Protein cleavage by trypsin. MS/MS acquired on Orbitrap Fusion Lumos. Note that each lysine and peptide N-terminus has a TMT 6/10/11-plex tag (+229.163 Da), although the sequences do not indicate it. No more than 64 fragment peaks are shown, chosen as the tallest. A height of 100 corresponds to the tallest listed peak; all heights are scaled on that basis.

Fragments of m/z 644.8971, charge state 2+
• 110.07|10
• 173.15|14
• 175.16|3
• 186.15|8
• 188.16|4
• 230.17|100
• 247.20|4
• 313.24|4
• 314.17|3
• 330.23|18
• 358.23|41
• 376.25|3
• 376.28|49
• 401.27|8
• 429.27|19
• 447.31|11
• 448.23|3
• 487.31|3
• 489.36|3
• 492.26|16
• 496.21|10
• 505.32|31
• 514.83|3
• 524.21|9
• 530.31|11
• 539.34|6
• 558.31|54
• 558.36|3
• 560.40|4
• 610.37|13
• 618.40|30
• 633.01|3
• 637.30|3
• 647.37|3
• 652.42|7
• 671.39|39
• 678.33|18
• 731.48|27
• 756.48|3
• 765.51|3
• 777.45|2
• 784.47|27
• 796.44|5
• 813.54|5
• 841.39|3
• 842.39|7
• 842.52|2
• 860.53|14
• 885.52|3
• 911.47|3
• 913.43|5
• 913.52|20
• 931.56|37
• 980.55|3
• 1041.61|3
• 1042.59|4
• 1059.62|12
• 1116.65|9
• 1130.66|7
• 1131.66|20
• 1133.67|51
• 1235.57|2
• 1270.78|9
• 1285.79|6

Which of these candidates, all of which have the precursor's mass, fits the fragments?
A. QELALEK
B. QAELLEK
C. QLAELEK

B
b and y ion matches: 8 for A, 12 for B and 8 for C.

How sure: high
Interpreted peaks: 230.17 intact tag; 314.17 internal AEL; 330.23 a1; 358.23 b1; 376.28 y1; 401.27 a2; 429.27 b2; 487.31 y2-H2O; 505.32 y2; 530.31 a3; 558.31 b3; 618.40 y3; 671.39 b4; 731.48 y4; 756.48 a5; 784.47 b5; 842.52 y5-H2O; 860.53 y5; 885.52 a6; 913.52 b6; 931.56 y6